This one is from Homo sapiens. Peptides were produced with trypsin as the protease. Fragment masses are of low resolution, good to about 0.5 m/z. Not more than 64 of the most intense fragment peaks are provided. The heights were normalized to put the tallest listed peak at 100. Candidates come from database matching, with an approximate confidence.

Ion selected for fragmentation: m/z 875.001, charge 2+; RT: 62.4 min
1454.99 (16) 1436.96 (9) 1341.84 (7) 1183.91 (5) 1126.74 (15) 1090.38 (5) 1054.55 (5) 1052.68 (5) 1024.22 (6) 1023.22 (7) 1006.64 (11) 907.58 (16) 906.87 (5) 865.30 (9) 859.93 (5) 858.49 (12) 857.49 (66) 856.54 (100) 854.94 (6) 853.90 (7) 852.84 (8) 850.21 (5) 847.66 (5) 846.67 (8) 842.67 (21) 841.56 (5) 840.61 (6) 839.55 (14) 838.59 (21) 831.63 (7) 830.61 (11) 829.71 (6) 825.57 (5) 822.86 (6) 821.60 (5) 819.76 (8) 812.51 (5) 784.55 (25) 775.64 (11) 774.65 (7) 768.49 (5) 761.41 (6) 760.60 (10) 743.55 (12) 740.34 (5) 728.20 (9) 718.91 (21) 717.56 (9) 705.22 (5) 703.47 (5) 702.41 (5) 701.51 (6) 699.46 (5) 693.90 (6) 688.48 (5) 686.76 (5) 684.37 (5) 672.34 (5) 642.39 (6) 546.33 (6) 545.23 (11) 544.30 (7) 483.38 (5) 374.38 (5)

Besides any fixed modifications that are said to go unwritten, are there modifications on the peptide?
No.

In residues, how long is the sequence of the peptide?
Its length is 19 residues.

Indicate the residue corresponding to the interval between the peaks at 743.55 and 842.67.
The residue mass of valine (V) is 99.07, which matches the gap of 99.12.

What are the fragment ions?
y10 (907.58) | y11 +V (1006.64) | b6 (483.38) | b8 +LF (743.55) | b9 +V (842.67) | b13 (1126.74) | b14 +G (1183.91) | b16 +GT (1341.84) | b17 +I (1454.99) | y15 or b17-H2O (1436.96)

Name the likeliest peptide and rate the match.
IAGAGLLFVGGGIGGTILY 99%

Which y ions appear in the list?
y10 and y11.

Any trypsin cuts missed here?
The peptide contains none.